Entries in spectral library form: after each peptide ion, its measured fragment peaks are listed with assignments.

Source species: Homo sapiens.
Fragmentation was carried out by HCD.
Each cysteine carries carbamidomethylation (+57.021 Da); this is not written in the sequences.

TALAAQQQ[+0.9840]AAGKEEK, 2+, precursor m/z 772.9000
129.103:70 y1-H2O,130.087:16 y1-NH3,145.098:56 a2
147.113:20 y1,157.134:10 AL-CO internal,173.093:70 b2
175.120:15,182.130:11,183.115:14
185.129:15 AL internal,186.125:12 GK internal,200.140:14
218.151:10,226.120:39,228.136:16
239.213:13,240.101:9,240.135:11
241.156:33,244.131:9,252.173:18
256.168:10 ALA internal,258.146:37 y2-H2O,262.139:10
268.168:16 b3-H2O,276.158:12 y2,281.163:12
283.140:10,286.144:18,286.177:100 b3
297.158:19 GKE-H2O internal,299.173:12,311.142:10
312.193:15,315.167:21 GKE internal,339.204:17 b4-H2O
340.263:10,357.215:39 b4,371.233:16
375.228:35,387.191:40 y3-H2O,399.228:35
400.261:10 a5,410.242:35 b5-H2O,428.252:17 b5
486.246:10 y9-H2O²⁺,545.334:41,551.278:16
590.318:73 y5,594.802:18 y11²⁺,661.360:46 y6
732.398:62 y7,843.414:33 y8-H2O,861.448:82 y8
952.457:11,972.474:36 y9-NH3,989.493:40 y9
1019.519:39,1047.583:37,1099.567:16
1100.529:62 y10-NH3,1117.545:44 y10,1188.596:85 y11
1259.645:60 y12
Confidence: 95%

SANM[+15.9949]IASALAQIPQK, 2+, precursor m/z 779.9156
101.072:6 imm. Q,102.055:5,110.072:19
120.081:47,129.103:33 y1-H2O,130.087:16 y1-NH3
131.082:5 a2,136.076:24,143.118:5
147.113:37 y1,159.076:5 b2,215.140:5
226.119:20 PQ internal,242.150:4 QI internal,244.167:5
261.128:6 M[+15.9949]I internal,262.086:20 NM[+15.9949] internal,262.118:6
273.119:20 b3,294.182:24,317.128:5
337.188:5,371.146:12,372.225:100 y3
409.207:5,420.155:30 b4,469.240:5 b5-CH4SO
470.232:4,485.310:14 y4,486.173:5
504.070:5,505.246:18 a5,516.213:6 b5-NH3
533.237:5 b5,542.291:10,613.361:6 y5
655.372:10,684.409:18 y6,734.382:4
736.719:15,737.386:5,747.910:5
758.046:6,758.384:11,771.394:4 parent-NH3²⁺
797.485:16 y7,825.389:5,868.524:6 y8
875.436:5 b9,929.474:12,930.460:5
939.461:6,955.564:30 y9,956.549:12
987.769:5,987.999:5,988.200:4
1003.977:4,1005.515:4,1026.596:55 y10
1039.520:6,1070.504:5,1139.667:16 y11
1219.666:5
Confidence: 99%

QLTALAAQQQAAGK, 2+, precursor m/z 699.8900
120.081:6,129.066:15 AG internal,129.103:32 y1-H2O
147.114:15 y1,157.134:6 AL-CO internal,185.129:7 AL internal
186.125:7 y2-H2O,196.146:34,197.130:48
200.104:7 AQ internal,204.135:28 y2,214.156:49 a2
224.141:22 b2-H2O,225.125:25 b2-NH3,240.100:8
242.151:29 b2,257.125:8 QQ internal,268.167:13 LTA-H2O internal
275.174:31 y3,277.119:7,286.179:8 LTA internal
308.162:47,325.190:31 b3-H2O,326.172:49 b3-NH3
328.163:14 AQQ internal,346.211:24 y4,351.205:31
352.201:7,367.172:7,368.159:9
378.215:6,379.199:48,396.227:33 b4-H2O
397.210:56 b4-NH3,439.195:9,456.258:16
457.243:15 y5-NH3,472.278:32,474.270:12 y5
487.266:8,509.315:7 b5-H2O,510.231:7
510.299:9 b5-NH3,527.261:8,557.369:6
571.322:39,580.355:8,581.334:6 b6-NH3
584.320:6,585.302:16 y6-NH3,598.300:6
602.328:16 y6,651.383:7 b7-H2O,681.406:18
682.395:17,712.375:6,713.361:22 y7-NH3
730.387:20 y7,801.424:72 y8,872.463:100 y9
985.549:34 y10,1056.584:24 y11,1106.617:6
1157.632:39 y12
Confidence: 99%